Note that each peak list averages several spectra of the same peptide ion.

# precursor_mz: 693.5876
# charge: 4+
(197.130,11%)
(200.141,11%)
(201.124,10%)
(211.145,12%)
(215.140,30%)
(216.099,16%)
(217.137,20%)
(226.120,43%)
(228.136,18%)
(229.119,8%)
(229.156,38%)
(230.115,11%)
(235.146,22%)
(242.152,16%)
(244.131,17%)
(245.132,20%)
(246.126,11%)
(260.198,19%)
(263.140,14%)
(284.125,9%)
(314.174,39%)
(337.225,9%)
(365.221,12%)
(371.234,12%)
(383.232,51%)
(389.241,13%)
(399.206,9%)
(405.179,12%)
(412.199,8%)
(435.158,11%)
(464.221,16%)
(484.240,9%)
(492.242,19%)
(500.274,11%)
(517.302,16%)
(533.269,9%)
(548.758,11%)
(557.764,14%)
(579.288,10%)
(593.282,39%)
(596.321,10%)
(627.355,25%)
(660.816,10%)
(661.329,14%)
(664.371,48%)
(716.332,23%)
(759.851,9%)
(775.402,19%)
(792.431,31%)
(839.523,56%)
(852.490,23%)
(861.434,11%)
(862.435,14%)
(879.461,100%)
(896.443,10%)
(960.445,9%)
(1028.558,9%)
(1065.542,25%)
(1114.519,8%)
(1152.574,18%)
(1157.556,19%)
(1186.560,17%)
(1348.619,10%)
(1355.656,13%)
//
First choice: VAPQWAIHYSMAYTSWSQFQELK (strong)
PTMs: none | Stretches of unproven order: V1-A12, Y13-T14, L22-K23
Identified fragments: 260.20 y2 | 371.23 y3-H2O | 389.24 y3 | 405.18 internal FQE | 412.20 internal PQW | 500.27 y4-NH3 | 517.30 y4 | 533.27 y8++ | 596.32 internal PQWAI | 664.37 y5 | 775.40 y6-NH3 | 792.43 y6 | 862.44 y7-NH3 | 879.46 y7 | 1065.54 y8 | 1152.57 y9 | 1355.66 b12

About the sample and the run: Derived from Escherichia coli. Fragmentation = HCD.